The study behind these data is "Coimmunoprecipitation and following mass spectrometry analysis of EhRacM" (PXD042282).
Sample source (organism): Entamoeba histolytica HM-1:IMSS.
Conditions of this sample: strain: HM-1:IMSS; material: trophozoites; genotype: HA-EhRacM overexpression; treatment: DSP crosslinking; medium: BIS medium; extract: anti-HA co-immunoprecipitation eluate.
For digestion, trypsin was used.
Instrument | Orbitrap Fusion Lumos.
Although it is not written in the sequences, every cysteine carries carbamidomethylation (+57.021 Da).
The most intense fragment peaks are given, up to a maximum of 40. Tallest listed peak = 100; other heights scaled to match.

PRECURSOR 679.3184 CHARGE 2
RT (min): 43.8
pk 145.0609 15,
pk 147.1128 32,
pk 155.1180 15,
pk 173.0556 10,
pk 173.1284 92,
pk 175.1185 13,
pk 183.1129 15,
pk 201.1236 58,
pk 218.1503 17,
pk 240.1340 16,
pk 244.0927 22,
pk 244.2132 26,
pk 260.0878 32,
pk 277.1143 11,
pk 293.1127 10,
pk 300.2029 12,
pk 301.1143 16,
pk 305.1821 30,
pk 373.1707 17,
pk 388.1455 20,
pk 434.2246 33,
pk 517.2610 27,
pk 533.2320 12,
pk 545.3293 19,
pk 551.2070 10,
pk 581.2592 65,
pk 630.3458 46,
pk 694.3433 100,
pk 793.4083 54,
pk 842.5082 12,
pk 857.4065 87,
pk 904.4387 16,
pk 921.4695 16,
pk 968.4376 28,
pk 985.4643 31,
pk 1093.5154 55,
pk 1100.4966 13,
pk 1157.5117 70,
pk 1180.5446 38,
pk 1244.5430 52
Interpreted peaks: 147.1128 [y1 +K] | 218.1503 [y2 +A] | 305.1821 [y3 +S] | 434.2246 [y4 +E] | 581.2592 [y5 +M(+15.99)] | 694.3433 [y6 +L] | 857.4065 [y7 +Y] | 985.4643 [y8 +Q] | 1100.4966 [y9 +D] | 1157.5117 [y10 +G] | 1244.5430 [y11 +S] | 201.1236 [b2 +LS] | 373.1707 [b4 +GD] | 517.2610 [y5-CH4SO] | 630.3458 [y6-CH4SO] | 793.4083 [y7-CH4SO] | 921.4695 [y8-CH4SO] | 968.4376 [y8-NH3] | 1093.5154 [y10-CH4SO] | 1180.5446 [y11-CH4SO] | 183.1129 [b2-H2O] | 240.1340 [b3-H2O] | 173.1284 [a2] | 145.0609 [int. SG] | 173.0556 [int. GD] | 244.0927 [int. DQ] | 260.0878 [int. SGD] | 301.1143 [int. GDQ] | 388.1455 [int. SGDQ]
Possible peptides: {"LSGDQYLM(+15.99)ESAK": "99%"}
Modified residues: oxidation on M8; Molecular formula: C57H92N14O22S; Precursor error: -0.7 ppm; Matched intensity: 88%; Backbone bonds with an ion: 11 of 11; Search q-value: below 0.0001; Organism: Entamoeba histolytica; Measured neutral mass: 1356.622 Da